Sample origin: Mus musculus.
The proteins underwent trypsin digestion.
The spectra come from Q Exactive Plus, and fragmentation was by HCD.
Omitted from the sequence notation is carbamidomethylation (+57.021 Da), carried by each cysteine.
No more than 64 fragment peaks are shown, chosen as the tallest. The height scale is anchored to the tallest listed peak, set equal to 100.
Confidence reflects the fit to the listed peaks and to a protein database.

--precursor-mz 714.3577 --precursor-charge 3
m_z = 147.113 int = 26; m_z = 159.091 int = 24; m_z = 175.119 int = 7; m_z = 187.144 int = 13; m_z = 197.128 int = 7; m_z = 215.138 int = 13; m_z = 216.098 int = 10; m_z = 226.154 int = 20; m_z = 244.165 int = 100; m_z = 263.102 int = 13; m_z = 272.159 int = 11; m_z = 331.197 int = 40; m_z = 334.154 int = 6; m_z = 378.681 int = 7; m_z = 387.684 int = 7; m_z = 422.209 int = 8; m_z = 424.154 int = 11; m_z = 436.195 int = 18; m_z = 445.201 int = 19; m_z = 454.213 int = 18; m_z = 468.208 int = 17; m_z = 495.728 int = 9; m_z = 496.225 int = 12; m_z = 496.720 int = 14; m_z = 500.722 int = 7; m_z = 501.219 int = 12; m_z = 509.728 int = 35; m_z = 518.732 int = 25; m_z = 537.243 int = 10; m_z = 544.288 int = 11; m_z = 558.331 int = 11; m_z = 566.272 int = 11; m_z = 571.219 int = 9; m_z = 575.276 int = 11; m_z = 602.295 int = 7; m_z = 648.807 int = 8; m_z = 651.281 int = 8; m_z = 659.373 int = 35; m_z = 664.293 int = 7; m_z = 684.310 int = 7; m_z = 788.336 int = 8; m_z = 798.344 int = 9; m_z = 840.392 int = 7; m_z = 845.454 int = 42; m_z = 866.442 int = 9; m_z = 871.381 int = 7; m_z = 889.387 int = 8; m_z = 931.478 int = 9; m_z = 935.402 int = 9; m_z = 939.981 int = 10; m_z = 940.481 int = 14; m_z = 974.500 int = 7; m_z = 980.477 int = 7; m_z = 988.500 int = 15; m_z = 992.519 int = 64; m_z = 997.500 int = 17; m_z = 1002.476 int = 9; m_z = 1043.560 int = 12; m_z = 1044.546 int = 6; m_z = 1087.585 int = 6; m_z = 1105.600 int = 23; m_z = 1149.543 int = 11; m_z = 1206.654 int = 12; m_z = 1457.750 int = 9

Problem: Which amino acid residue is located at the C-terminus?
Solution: The residue is lysine (K).

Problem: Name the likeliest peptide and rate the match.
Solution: FN(deam)GGGHINHTIFWTNLSPK (0.99)

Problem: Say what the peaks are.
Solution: [(147.113, "y1"), (244.165, "y2"), (331.197, "y3"), (659.373, "y6"), (845.454, "y7"), (992.519, "y8"), (1105.600, "y9"), (1206.654, "y10"), (1457.750, "y12"), (939.981, "y17++"), (997.500, "y18++"), (263.102, "b2"), (571.219, "b6"), (684.310, "b7"), (798.344, "b8"), (935.402, "b9"), (468.208, "b9++"), (518.732, "b10++"), (1149.543, "b11"), (575.276, "b11++"), (648.807, "b12++"), (226.154, "y2-H2O"), (974.500, "y8-H2O"), (1087.585, "y9-H2O"), (931.478, "y17-NH3++"), (988.500, "y18-H2O++"), (509.728, "b10-H2O++"), (566.272, "b11-H2O++"), (840.392, "b15-H2O++"), (187.144, "int(TI-CO)"), (197.128, "int(TI-H2O)"), (215.138, "int(TI)"), (216.098, "int(TN)"), (334.154, "int(FW)"), (159.091, "Imm-W"), (940.481, "y17++ iso1")]